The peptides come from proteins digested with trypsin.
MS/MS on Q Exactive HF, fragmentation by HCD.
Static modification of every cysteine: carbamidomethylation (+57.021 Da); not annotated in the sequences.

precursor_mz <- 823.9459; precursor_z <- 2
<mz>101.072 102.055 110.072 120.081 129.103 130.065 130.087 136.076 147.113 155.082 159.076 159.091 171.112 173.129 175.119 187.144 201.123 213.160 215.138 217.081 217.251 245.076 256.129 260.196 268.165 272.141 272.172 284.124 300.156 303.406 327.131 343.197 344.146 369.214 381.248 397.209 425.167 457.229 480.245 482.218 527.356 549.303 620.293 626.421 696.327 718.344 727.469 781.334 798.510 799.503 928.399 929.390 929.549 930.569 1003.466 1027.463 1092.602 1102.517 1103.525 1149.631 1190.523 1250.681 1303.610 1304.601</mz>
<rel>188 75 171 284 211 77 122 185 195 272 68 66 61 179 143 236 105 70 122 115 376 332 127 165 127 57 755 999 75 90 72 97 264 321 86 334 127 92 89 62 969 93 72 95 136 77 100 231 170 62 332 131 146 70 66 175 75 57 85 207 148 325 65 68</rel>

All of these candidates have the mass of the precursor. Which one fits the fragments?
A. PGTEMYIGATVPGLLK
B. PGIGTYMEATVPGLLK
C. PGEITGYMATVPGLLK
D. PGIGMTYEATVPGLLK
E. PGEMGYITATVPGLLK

C, which is PGEITGYMATVPGLLK. Match counts for b and y ions: 8 for A, 8 for B, 14 for C, 8 for D and 8 for E.

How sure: almost certain
Fragment annotation:
102.055,Imm-E
129.103,y1-H2O
130.087,y1-NH3
136.076,Imm-Y
147.113,y1
155.082,b2
159.076,TG internal
171.112,GL internal
173.129,TV-CO internal
187.144,IT-CO internal
201.123,TV internal
215.138,IT internal
256.129,a3
260.196,y2
268.165,PGL internal
284.124,b3
300.156,GEI internal
369.214,a4
381.248,PGLL internal
397.209,b4
480.245,b5-H2O
527.356,y5
626.421,y6
718.344,b7
727.469,y7
798.510,y8
929.549,y9
1003.466,b10-H2O
1092.602,y10
1102.517,b11-H2O
1149.631,y11
1250.681,y12